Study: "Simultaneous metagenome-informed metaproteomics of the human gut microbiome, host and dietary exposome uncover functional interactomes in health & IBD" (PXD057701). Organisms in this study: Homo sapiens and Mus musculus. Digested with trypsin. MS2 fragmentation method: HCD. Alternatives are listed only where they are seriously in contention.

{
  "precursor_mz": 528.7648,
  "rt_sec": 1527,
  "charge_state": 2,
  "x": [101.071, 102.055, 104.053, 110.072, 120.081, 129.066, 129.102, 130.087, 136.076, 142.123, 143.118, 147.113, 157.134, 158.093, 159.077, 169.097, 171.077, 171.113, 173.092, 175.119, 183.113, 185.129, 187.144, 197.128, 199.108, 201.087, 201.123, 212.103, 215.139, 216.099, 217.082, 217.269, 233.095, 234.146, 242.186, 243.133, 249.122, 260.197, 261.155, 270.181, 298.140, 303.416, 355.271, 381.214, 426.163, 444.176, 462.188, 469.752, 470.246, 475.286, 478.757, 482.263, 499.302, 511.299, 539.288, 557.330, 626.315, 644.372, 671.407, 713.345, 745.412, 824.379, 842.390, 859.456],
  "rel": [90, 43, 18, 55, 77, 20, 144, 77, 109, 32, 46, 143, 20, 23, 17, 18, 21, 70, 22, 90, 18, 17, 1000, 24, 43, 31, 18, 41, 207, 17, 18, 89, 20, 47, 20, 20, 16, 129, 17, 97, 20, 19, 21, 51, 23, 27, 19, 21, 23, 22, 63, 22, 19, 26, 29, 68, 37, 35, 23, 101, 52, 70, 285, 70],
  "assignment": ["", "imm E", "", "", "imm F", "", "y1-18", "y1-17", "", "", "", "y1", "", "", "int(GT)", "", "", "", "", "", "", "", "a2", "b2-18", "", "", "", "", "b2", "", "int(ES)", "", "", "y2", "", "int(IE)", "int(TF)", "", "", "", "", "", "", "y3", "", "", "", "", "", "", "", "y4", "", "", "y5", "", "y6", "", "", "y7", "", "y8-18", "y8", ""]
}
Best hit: TIESSGTFSK (very strong, 99%)
Mods: none | Molecular formula: C45H73N11O18 | Theoretical neutral mass: 1055.5135 Da | Precursor error: +1.5 ppm | Share of listed intensity explained: 58% | Bond coverage: 8 of 9 | Observed mass: 1055.515 Da | Peptide ends: one end was not made by the enzyme